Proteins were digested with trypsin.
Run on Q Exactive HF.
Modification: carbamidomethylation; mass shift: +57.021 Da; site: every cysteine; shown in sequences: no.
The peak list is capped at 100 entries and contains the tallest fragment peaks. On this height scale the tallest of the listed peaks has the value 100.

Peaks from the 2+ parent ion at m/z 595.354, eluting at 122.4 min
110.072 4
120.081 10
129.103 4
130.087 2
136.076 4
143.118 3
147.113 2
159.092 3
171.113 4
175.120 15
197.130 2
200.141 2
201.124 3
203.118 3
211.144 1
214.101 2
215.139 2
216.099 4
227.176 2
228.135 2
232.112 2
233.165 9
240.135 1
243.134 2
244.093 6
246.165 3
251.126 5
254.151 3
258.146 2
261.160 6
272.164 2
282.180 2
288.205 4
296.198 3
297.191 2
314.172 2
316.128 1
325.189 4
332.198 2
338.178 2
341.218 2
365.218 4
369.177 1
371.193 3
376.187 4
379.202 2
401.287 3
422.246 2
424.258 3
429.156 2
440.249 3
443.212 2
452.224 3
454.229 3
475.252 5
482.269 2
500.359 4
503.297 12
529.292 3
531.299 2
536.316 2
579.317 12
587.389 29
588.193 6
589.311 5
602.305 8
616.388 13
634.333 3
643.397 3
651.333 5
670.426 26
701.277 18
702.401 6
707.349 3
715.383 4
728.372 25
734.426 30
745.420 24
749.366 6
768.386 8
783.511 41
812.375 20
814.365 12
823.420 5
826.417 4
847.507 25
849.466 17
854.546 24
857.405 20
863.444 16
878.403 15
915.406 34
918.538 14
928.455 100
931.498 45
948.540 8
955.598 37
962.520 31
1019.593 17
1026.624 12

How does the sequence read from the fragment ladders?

For the precursor at m/z 595.354 in charge state 2+, the neutral mass is 1188.693 Da.

We read the y series from the C-terminus, starting from water plus a proton (19.018):
y1 175.120: +156.102 = R
y2 288.205: +113.085 = L/I
y3 401.287: +113.082 = L/I
y4 500.359: +99.072 = V
y5 587.389: +87.030 = S
y6 734.426: +147.037 = M(+15.99)
y7 847.507: +113.081 = L/I
y8 918.538: +71.031 = A
y9 1019.593: +101.055 = T
Step from the final y ion to the whole peptide (MH+): 170.11 = possibly A + V, or G + L/I

b series, read from the N-terminus, starting from a proton (1.007):
b2 171.113: +170.106 = possibly A + V, or G + L/I
b3 272.164: +101.051 = T

These steps get as far as (170.106 Da)TALM[+15.9949]SVLLR, leaving the gaps open. Mass does not tell L from I, so L stands for either.

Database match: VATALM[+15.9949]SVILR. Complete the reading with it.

170.106 Da is VA, whose residues add up to 170.106.
The whole peptide comes to 1188.690 Da, against 1188.693 measured.

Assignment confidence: very high
Explained peaks:
  143.118 a2
  171.113 b2
  175.120 y1
  254.151 b3-H2O
  272.164 b3
  288.205 y2
  325.189 b4-H2O
  401.287 y3
  424.258 y7^2
  500.359 y4
  587.389 y5
  670.426 y6-CH4SO
  734.426 y6
  783.511 y7-CH4SO
  847.507 y7
  854.546 y8-CH4SO
  918.538 y8
  955.598 y9-CH4SO
  1019.593 y9